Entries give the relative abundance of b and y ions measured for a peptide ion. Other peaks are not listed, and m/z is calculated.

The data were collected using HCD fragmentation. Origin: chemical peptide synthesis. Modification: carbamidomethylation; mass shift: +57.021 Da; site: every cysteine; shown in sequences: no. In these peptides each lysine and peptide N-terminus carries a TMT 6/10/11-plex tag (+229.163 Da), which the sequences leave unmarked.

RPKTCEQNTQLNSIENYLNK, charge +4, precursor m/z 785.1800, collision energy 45
376.276;999 y1,
386.271;180 b1,
453.592;70 b7^3+,
490.319;849 y2,
491.606;160 b8^3+,
525.289;160 b9^3+,
567.975;250 b10^3+,
603.403;450 y3,
605.670;40 b11^3+,
615.855;190 b6^2+,
643.684;110 b12^3+,
679.884;180 b7^2+,
736.906;460 b8^2+,
766.466;110 y4,
787.430;350 b9^2+,
851.459;470 b10^2+,
880.509;100 y5,
908.001;120 b11^2+,
965.022;150 b12^2+,
1009.552;120 y6,
1230.703;50 b6

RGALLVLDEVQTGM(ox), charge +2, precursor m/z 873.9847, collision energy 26
166.053;340 y1,
223.075;330 y2,
324.122;719 y3,
386.271;110 b1,
443.293;30 b2,
452.181;450 y4,
476.829;60 b7^2+,
514.330;60 b3,
534.342;659 b8^2+,
551.249;130 y5,
598.864;450 b9^2+,
627.414;120 b4,
648.398;340 b10^2+,
680.292;220 y6,
712.427;999 b11^2+,
740.498;200 b5,
762.951;749 b12^2+,
791.462;460 b13^2+,
795.319;60 y7,
839.566;330 b6,
908.403;80 y8,
952.651;180 b7,
1007.471;30 y9,
1067.677;440 b8,
1196.720;130 b9,
1295.788;200 b10,
1423.847;140 b11,
1524.895;20 b12

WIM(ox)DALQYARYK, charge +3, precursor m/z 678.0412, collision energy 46
376.276;683 y1,
383.742;71 y4^2+,
416.250;999 b1,
465.274;51 y5^2+,
529.334;510 b2,
539.339;662 y2,
585.845;61 y7^2+,
621.364;336 y8^2+,
676.369;41 b3,
678.877;71 y9^2+,
695.440;51 y3,
766.477;82 y4,
791.396;173 b4,
862.433;92 b5,
929.541;153 y5,
975.517;31 b6,
1057.599;122 y6,
1170.683;71 y7,
1241.720;173 y8,
1266.639;20 b8,
1356.747;92 y9,
1656.841;102 b11

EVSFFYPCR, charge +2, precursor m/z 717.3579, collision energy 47
175.119;749 y1,
298.136;90 y4^2+,
335.150;60 y2,
359.213;999 b1,
432.202;320 y3,
458.281;420 b2,
545.313;849 b3,
595.266;80 y4,
692.382;390 b4,
742.334;50 y5,
839.450;130 b5,
1075.503;40 y8

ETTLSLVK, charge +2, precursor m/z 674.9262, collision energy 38
359.213;549 b1,
376.276;999 y1,
460.260;230 b2,
475.344;300 y2,
561.308;450 b3,
588.428;170 y3,
761.424;500 b5,
788.544;200 y5,
874.508;320 b6,
889.592;120 y6,
973.577;250 b7,
990.640;300 y7

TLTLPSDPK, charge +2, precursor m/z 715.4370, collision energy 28
331.218;60 b1,
376.276;20 y1,
444.302;70 b2,
473.328;999 y2,
545.350;130 b3,
588.355;10 y3,
658.434;200 b4,
772.440;190 y5,
842.518;10 b6,
885.524;20 y6,
957.545;410 b7,
986.572;30 y7,
1099.656;10 y8

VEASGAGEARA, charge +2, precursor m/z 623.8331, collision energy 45
246.156;999 y2,
317.193;979 y3,
329.239;689 b1,
458.281;949 b2,
529.318;370 b3,
574.294;140 y6,
616.350;420 b4,
673.372;819 b5,
718.348;350 y8,
744.409;440 b6,
789.385;330 y9,
801.430;569 b7,
930.473;280 b8

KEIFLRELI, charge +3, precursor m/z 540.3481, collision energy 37
132.102;297 y1,
245.186;175 y2,
294.218;162 b1^2+,
358.739;999 b2^2+,
415.281;621 b3^2+,
488.815;904 b4^2+,
545.357;661 b5^2+,
643.414;203 y5,
790.482;351 y6,
903.566;203 y7,
1032.609;203 y8